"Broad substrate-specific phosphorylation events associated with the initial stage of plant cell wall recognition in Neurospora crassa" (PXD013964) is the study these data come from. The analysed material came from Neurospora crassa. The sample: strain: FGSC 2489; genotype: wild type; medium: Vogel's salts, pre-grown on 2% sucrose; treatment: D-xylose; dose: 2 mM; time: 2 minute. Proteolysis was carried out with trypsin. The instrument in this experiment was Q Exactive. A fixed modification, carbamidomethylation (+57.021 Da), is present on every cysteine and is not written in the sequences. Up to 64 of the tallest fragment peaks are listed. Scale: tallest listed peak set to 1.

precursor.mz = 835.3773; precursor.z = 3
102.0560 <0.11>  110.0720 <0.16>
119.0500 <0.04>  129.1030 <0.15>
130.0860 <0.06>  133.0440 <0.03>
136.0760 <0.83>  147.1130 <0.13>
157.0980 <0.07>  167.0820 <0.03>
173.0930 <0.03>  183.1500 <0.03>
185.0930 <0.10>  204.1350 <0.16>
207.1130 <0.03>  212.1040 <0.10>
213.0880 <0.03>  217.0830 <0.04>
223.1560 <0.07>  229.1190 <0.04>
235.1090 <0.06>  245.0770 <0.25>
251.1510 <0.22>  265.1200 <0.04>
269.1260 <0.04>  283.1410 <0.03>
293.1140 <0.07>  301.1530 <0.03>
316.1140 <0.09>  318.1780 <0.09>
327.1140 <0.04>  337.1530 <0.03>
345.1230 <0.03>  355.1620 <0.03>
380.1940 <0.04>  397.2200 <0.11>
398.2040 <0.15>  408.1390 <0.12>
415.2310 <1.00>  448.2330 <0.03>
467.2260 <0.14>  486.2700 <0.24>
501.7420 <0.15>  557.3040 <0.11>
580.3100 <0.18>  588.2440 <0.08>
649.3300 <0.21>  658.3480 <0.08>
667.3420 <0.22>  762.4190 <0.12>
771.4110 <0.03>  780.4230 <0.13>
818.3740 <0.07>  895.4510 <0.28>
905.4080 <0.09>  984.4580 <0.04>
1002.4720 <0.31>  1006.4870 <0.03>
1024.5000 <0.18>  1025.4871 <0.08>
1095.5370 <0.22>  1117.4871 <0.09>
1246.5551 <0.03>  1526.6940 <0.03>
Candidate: HLTDLSIDEAYEDPSCTAAPNGK
Confidence in the match: very high, 99%
Modifications: only the fixed ones
Mass error: -2.9 ppm
Matched intensity: 96%
Protein match: Proteasome subunit beta (pcb-7, Q7S0B8)
Location: 98-120
Species: Neurospora crassa
Precursor neutral mass: 2503.110 Da
Order taken from the database: H1-L2, T3-D4
Explained peaks: 415.2310 y4, 136.0760 Y immonium, 1002.4720 y10, 895.4510 b8, 245.0770 DE internal, 486.2700 y5, 667.3420 b6, 251.1510 b2, 1095.5370 b10, 649.3300 b6-H2O, 580.3100 b5, 1024.5000 b9, 110.0720 H immonium, 204.1350 y2, 129.1030 y1-H2O, 501.7420 y10^2, 398.2040 y4-NH3, 467.2260 b4, 147.1130 y1, 780.4230 b7, 762.4190 b7-H2O, 408.1390 YED internal, 557.3040 y6, 102.0560 E immonium, 397.2200 y4-H2O, 185.0930 PS internal, 212.1040 PN internal, 316.1140 DEA internal, 318.1780 y3, 1117.4871 y11, 905.4080 y9, 588.2440 PSCTAA internal, 658.3480 y7, 293.1140 YE internal, 818.3740 y8, 223.1560 a2, 157.0980 PS-CO internal, 235.1090 AY internal, 130.0860 y1-NH3, 265.1200 YE-CO internal, 229.1190 DL internal, 327.1140 PSC-H2O internal, 217.0830 TD internal, 984.4580 y10-H2O, 269.1260 PNG internal, 207.1130 AY-CO internal, 283.1410 APN internal, 133.0440 C(cam) immonium, 167.0820 PS-H2O internal, 301.1530 y3-NH3, 213.0880 DP internal, 345.1230 PSC internal, 173.0930 TA internal, 1246.5551 y12, 1006.4870 b9-H2O, 448.2330 b8^2